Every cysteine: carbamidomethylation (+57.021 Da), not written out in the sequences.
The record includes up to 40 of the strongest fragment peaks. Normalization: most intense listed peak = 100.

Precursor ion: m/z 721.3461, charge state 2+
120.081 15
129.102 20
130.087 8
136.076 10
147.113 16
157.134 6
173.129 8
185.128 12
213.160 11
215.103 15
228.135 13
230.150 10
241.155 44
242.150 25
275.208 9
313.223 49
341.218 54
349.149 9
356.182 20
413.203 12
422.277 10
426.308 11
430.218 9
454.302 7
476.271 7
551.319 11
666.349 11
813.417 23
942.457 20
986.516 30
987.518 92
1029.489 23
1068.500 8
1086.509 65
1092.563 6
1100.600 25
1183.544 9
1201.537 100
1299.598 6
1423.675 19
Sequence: (fo)-IVDGSEFDEFKK
Chance of being right: 0.85
Next best: none
Molecular formula: C65H96N14O23; Calculated monoisotopic mass: 1440.6773 Da; Precursor error: +0.3 ppm; Share of listed intensity explained: 51%; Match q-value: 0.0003; Precursor neutral mass: 1440.678 Da; Order taken from the database: I1-V2
Explained peaks:
imm. F: 120.081
y1-H2O: 129.102
y1-NH3: 130.087
y1: 147.113
a2: 213.160
internal VD: 215.103
b2: 241.155
y2: 275.208
b3: 356.182
b4: 413.203
y3: 422.277
y4: 551.319
y5: 666.349
y6: 813.417
y7: 942.457
y8: 1029.489
y9-H2O: 1068.500
y9: 1086.509
y10: 1201.537

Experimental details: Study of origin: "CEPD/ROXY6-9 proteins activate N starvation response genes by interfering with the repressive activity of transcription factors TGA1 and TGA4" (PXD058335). organism=Arabidopsis thaliana. Conditions of this sample: strain: Col-0; material: root; treatment: biotin 150 µM, 1 h; extract: streptavidin pull-down of biotinylated proteins. Proteolysis: trypsin. Note that the instrument was Q Exactive HF. The software merged each recognised isotope cluster into one peak at charge 1.